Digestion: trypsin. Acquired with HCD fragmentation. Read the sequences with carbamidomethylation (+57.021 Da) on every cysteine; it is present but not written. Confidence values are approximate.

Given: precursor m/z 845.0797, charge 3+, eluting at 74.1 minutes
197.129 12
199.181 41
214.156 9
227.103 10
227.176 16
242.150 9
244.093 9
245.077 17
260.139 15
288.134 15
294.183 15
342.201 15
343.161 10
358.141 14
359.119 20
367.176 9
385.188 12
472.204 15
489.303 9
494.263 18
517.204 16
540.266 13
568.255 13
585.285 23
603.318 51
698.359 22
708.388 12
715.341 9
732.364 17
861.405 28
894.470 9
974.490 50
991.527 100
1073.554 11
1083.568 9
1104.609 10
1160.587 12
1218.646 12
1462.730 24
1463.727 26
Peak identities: 603.318 -> y5; 732.364 -> y6 +E; 861.405 -> y7 +E; 974.490 -> y8 +L; 1073.554 -> y9 +V; 1160.587 -> y10 +S; 288.134 -> b2 +TW; 517.204 -> b4 +ND; 715.341 -> y6-NH3; 260.139 -> a2; 343.161 -> internal NDI; 358.141 -> internal PEM
Proposed peptide: TWNDIIAAASTNDSVLEEPEMVK (confidence 90%)
PTMs: none | Calculated monoisotopic mass: 2532.2054 Da | Matched intensity: 33% | Observed mass: 2532.217 Da | Order not fixed by the main ion series: T1-W2, N3-D4, I5-D13, P19-K23
Likely co-fragmented peptide: LIDENLPWTIAEFK (2+), giving 227.176 -> b2; 294.183 -> y2; 342.201 -> b3; 494.263 -> y4; 585.285 -> b5; 708.388 -> y6; 894.470 -> y7; 991.527 -> y8; 1104.609 -> y9; 1218.646 -> y10; 1462.730 -> y12